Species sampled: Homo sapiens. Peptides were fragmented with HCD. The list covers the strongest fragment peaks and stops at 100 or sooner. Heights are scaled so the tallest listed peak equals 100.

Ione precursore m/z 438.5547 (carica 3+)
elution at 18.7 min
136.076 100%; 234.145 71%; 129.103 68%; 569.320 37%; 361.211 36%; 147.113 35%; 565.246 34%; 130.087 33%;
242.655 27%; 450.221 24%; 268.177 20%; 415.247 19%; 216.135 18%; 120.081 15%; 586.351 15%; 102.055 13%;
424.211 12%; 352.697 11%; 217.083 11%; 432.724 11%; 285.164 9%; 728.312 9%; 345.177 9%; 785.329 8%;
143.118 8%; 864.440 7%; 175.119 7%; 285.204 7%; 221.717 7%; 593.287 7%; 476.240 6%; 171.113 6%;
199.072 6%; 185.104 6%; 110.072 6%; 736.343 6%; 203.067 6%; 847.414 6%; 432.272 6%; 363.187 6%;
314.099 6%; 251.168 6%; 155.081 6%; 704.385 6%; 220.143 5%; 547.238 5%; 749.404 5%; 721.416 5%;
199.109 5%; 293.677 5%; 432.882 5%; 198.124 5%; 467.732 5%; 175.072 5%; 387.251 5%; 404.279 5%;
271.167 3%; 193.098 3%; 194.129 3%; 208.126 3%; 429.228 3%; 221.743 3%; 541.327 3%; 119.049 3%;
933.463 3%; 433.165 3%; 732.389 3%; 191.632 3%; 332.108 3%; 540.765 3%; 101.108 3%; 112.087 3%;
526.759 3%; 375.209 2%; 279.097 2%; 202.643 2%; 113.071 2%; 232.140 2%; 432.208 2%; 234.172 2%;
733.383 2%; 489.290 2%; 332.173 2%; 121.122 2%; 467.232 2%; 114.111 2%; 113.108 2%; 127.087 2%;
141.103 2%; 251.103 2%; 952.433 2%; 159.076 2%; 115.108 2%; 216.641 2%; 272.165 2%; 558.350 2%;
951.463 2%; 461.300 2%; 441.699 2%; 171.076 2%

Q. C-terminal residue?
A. Lysine [K].

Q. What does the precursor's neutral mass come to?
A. Result 1312.642 Da; calc: (m/z − 1.00728) × 3.

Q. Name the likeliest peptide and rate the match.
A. KRFPGYDSESK
Confidence: 99%

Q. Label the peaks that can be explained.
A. 101.11: a1 | 102.06: imm. E | 112.09: imm. R-NH3 | 120.08: imm. F | 127.09: internal PG-CO | 129.10: y1-H2O | 130.09: y1-NH3 | 136.08: imm. Y | 147.11: y1 | 155.08: internal PG | 175.07: internal DS-CO | 199.07: internal SE-H2O | 203.07: internal DS | 208.13: b3-NH3++ | 216.14: y2-H2O | 216.64: b3++ | 217.08: internal SE | 234.15: y2 | 251.10: internal YD-CO | 268.18: b2-NH3 | 279.10: internal YD | 285.16: b5-NH3++ | 285.20: b2 | 293.68: b5++ | 314.10: internal DSE-H2O | 332.11: internal DSE | 345.18: y3-H2O | 363.19: y3 | 375.21: b6++ | 404.28: a3 | 415.25: b3-NH3 | 424.21: b7-NH3++ | 432.21: y4-H2O | 432.27: b3 | 432.72: b7++ | 432.88: p-NH3+++ | 441.70: y8++ | 450.22: y4 | 467.23: b8-H2O++ | 467.73: b8-NH3++ | 476.24: b8++ | 540.77: b9++ | 547.24: y5-H2O | 558.35: a5 | 565.25: y5 | 569.32: b5-NH3 | 586.35: b5 | 593.29: y10++ | 721.42: a6 | 728.31: y6 | 732.39: b6-NH3 | 749.40: b6 | 785.33: y7 | 847.41: b7-NH3 | 864.44: b7 | 933.46: b8-H2O | 951.46: b8

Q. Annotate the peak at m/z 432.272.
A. mz=432.272; ion=b3; description=the first 3 residues (KRF), charge 1+